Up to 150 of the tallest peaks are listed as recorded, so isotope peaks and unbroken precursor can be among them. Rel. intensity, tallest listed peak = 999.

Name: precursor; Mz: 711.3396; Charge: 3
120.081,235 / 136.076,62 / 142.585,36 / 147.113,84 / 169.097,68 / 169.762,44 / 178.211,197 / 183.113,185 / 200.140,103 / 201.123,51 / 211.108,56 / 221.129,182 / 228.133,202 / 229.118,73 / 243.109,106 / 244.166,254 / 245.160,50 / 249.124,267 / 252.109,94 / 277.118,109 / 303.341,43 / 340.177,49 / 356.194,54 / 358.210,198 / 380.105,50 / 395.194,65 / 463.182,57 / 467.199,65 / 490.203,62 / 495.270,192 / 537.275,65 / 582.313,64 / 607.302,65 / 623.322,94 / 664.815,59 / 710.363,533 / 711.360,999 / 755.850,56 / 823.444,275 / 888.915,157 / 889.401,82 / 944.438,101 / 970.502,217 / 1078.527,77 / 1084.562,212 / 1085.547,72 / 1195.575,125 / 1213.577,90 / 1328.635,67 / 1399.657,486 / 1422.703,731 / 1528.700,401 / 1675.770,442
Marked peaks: 147.113 y1, 244.166 y2, 358.210 y3, 495.270 y4, 623.322 y5, 823.444 y7, 970.502 y8, 1084.562 y9, 1213.577 y10, 607.302 y10(2+), 1328.635 y11, 664.815 y11(2+), 1399.657 y12, 1528.700 y13, 1675.770 y14, 888.915 y15(2+), 228.133 b2, 356.194 b3, 1195.575 y10-H2O, 755.850 y13-H2O(2+), 944.438 y16-NH3(2+), 211.108 b2-NH3, 200.140 a2, 183.113 int(LS-H2O), 201.123 int(LS), 221.129 int(TF-CO), 243.109 int(NQ), 249.124 int(TF), 252.109 int(HN), 277.118 int(FE), 463.182 int(FEAD), 467.199 int(SQHN), 120.081 immonium F
Top hit: LNQTFEADENFLSQHNPK 99%
Modified residues: none
Molecular formula: C93H138N26O32
Precursor error: -0.0 ppm
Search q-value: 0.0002
Protein match: Uncharacterized protein LOC113505880 isoform X1 (LOC113505880, A0A7E5WW70)
Location: 108-125
Species: Trichoplusia ni
Precursor neutral mass: 2130.997 Da
Order taken from the database: L1-N2, L12-S13

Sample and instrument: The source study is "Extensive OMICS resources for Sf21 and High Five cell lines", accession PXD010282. Organisms in this study: Spodoptera frugiperda and Trichoplusia ni. Recorded for this sample: strain: High Five; material: cells; extract: tryptic peptides, high pH reversed-phase prefractionated; method: MaxQuant Andromeda peak list, HCD FTMS. Digest: trypsin. The peak lists were processed by MaxQuant, which moves fragments of known charge to their 1+ m/z.